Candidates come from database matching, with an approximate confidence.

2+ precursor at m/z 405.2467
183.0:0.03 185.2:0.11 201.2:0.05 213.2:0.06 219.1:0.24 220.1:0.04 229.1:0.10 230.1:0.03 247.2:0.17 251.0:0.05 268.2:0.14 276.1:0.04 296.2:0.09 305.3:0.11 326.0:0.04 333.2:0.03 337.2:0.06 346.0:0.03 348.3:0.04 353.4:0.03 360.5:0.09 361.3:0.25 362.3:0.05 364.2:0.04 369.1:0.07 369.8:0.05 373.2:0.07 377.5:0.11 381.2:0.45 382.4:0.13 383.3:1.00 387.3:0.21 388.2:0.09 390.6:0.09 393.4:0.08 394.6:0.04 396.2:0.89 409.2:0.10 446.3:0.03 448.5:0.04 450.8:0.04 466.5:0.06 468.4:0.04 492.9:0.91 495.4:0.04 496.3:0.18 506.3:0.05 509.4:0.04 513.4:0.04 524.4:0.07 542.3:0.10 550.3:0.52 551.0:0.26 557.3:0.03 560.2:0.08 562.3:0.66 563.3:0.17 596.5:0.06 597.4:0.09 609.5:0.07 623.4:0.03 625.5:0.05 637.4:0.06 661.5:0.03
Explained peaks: b2-H2O+ at 183.0, b2+ at 201.2, y2+ at 268.2, b3-H2O+ at 296.2, y5++ at 305.3, y3+ at 383.3, precursor-H2O++ at 396.2, b4-H2O+ at 409.2, y4+ at 496.3, b5+ at 542.3, y5+ at 609.5, b6-H2O+ at 637.4
Plausible peptides:
1. EALIDLK[Label:13C(6)15N(2)]	0.95
Formula: C30[13C]6H64N6[15N]2O12
Monoisotopic mass: 808.4786 Da
Bond coverage: 4 of 6
From protein: Haloacid dehalogenase-like hydrolase (NWMN_0517, A0A0H3K6G3)
Position in protein: 106-112
Species: Staphylococcus aureus

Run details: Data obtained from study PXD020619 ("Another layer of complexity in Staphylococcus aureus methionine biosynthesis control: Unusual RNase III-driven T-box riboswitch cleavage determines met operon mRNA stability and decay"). The biological material was derived from Staphylococcus aureus subsp. aureus str. Newman. Digestion protease: trypsin. Fragmentation: CID. Fragment masses are of low resolution, good to about 0.5 m/z.